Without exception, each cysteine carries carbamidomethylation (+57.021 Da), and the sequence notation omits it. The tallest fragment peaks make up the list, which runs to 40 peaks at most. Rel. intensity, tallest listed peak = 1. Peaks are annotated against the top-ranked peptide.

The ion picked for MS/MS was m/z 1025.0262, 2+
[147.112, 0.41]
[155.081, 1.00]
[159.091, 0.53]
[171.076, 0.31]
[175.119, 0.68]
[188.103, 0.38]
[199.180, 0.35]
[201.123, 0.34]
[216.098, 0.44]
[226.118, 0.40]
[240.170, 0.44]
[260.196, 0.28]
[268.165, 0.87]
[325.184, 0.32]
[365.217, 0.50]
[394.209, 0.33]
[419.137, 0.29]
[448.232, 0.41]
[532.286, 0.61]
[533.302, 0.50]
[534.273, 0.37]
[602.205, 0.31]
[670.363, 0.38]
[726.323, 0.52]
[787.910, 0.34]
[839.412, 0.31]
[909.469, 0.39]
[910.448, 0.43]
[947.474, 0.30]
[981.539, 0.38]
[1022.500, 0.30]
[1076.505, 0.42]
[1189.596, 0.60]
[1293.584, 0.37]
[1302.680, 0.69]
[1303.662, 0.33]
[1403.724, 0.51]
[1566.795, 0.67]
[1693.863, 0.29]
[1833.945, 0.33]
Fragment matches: 147.11 [y1] | 159.09 [imm(W)] | 188.10 [a2] | 216.10 [b2] | 260.20 [y2] | 268.17 [int PGI] | 533.30 [y4] | 670.36 [y5] | 947.47 [y7] | 1076.51 [y8] | 1189.60 [y9] | 1302.68 [y10] | 1403.72 [y11] | 1566.80 [y12] | 1833.95 [y15]
Peptide call: NTPGIYTLLENYHSWIK
Confidence in the match: firm
Next best: none
Molecular formula: C96H141N23O27 | Theoretical neutral mass: 2048.0367 Da | Precursor error: +0.5 ppm | Intensity explained: 41% | Backbone bonds with an ion: 11 of 16 | Source protein: Serine protease 55 (PRSS55, A0AC11B4T2) | Precursor neutral mass: 2048.038 Da | Order taken from the database: N1-T2, P3-I5, N11-Y12, S14-W15

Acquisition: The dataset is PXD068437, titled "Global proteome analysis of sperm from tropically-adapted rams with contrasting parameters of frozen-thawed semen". The specimen is from Ovis aries. Sample conditions: strain: hair sheep. The digestion used trypsin. For these measurements the instrument was Q Exactive Plus.